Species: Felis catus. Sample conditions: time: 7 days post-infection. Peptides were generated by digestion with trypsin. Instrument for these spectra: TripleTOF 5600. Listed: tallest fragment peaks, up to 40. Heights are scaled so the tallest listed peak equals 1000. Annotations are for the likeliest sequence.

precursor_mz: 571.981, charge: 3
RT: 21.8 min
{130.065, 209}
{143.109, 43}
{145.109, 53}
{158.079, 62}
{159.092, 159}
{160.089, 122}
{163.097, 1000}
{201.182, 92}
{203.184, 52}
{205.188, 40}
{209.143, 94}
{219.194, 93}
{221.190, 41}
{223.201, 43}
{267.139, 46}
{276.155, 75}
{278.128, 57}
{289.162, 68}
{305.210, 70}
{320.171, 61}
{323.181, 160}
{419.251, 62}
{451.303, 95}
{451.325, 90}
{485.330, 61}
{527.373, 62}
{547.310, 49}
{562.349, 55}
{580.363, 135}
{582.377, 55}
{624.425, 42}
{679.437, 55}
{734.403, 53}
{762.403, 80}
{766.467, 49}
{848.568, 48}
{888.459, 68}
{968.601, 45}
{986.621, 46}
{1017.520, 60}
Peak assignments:
m/z 451.33: y1+
m/z 580.36: y2+
m/z 679.44: y3+
m/z 766.47: y4+
m/z 419.25: b1+
m/z 547.31: b2+
m/z 762.40: b5+
m/z 562.35: y2-H2O+
m/z 1017.52: b7-H2O+
m/z 159.09: imm. W
Putative peptide: (itraq8)-NQGGTWSVEK(itraq8) (confidence 0.99)
Modifications: an iTRAQ 8-plex tag on the N-terminus and an iTRAQ 8-plex tag on K10; Formula: C61[13C]14H120N20[15N]2O23; Bonds covered: 7 of 9; Source protein: Methanethiol oxidase (SELENBP1, A0ABI7Z859); Location: 289-298; Stretches of unproven order: G3-T5